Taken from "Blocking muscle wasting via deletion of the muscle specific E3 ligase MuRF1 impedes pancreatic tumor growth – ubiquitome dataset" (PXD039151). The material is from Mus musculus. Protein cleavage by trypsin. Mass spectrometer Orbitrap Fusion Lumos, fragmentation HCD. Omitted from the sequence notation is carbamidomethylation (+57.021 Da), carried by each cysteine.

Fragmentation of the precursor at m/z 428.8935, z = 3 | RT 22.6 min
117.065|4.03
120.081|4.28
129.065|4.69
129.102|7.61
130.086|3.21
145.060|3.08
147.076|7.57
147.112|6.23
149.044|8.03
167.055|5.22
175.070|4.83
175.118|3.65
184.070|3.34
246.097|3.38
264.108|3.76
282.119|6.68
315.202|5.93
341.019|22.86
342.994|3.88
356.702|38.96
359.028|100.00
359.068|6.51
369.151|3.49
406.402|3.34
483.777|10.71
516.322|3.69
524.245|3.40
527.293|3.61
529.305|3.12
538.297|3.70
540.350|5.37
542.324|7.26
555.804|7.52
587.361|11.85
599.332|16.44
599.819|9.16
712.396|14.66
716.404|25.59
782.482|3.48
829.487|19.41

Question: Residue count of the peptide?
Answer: The peptide has 11 residues.

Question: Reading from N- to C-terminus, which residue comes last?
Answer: Arginine (R).

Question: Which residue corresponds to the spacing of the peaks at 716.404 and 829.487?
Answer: The two peaks differ by 113.083; this matches leucine or isoleucine (L/I), residue mass 113.084.

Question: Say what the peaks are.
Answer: 175.118 = y1 +R | 516.322 = y3 +K[+114.0429]V | 587.361 = y4 +A | 716.404 = y5 +E | 829.487 = y6 +L | 483.777 = y7^2 +H | 527.293 = y8^2 +S | 555.804 = y9^2 +G | 175.070 = b2 +SS | 147.076 = a2 | 264.108 = internal-GSH-18 | 282.119 = internal-GSH | 369.151 = internal-SGSH

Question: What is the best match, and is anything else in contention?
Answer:
#1 SSGSHLEAK[+114.0429]VR (prob. 99%)

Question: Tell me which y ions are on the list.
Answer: y1, y3, y4, y5, y6, y7, y8 and y9.

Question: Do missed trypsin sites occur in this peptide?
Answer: Zero.

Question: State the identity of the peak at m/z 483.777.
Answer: At m/z 483.777 the ion is y7^2, which denotes the last 7 residues (HLEAKVR), charge 2+.